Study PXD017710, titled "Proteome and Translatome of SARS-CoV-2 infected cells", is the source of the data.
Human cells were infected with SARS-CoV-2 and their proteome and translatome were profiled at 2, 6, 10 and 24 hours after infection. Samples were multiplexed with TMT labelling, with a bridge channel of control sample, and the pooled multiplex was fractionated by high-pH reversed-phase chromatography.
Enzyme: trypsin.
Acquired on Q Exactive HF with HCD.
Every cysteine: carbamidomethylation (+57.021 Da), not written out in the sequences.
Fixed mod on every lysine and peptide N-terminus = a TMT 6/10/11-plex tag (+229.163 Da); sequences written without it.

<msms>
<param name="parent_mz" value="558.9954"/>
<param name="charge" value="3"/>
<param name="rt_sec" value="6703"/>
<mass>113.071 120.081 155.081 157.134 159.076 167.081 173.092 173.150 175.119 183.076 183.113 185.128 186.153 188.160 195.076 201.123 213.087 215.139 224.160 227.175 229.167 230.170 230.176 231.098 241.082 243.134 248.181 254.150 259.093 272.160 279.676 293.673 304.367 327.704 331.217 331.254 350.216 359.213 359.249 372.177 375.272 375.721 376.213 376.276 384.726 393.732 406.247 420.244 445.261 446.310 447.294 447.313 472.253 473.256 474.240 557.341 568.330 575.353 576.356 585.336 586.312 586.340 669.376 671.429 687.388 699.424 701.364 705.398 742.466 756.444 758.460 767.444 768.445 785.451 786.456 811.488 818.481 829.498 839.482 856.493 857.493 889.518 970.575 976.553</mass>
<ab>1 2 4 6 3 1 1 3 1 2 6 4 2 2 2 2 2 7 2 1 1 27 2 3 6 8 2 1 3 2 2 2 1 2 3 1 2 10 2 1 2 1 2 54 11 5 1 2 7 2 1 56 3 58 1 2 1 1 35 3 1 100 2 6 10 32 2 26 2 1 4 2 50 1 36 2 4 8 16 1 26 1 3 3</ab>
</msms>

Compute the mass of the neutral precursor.
1673.964 Da [(m/z − 1.00728) × 3].

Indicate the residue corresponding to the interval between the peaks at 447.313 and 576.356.
Delta = 129.043; match: glutamate (E) (residue mass 129.043).

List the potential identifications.
  ENLISALEEAK: very high, 99%

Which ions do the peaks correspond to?
b3	586.340
b2	473.256
y2	447.313
y1	376.276
b5-H2O	768.445
b5	786.456
y3	576.356
b4	699.424
cleaved tag	230.170
y4	705.398
b6	857.493
b6-H2O	839.482
y4-H2O	687.388
b1	359.213
int LE	243.134
a6	829.498
int LE-CO	215.139
y6(2+)	445.261
int IS-H2O	183.113
int EE-H2O	241.082
int AL-CO	157.134
a4	671.429
a5	758.460
y5	818.481
int AL	185.128
int SA	159.076
int EE	259.093
b7	970.575
y7	976.553
int EE-CO	231.098
a1	331.217
y2(2+)	224.160
int ISA	272.160
int IS	201.123
y3-H2O(2+)	279.676
y1-NH3	359.249
int ISA-H2O	254.150
b3-H2O	568.330
int LI	227.175
int LEE	372.177
y6	889.518

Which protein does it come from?
Trifunctional purine biosynthetic protein adenosine-3 (GART, P22102), residues 394 to 404.

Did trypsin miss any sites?
None present.

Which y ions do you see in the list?
y1, y2, y3, y4, y5, y6 and y7.

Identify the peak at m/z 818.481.
m/z 818.481 is due to y5, that is, the last 5 residues (LEEAK), charge 1+.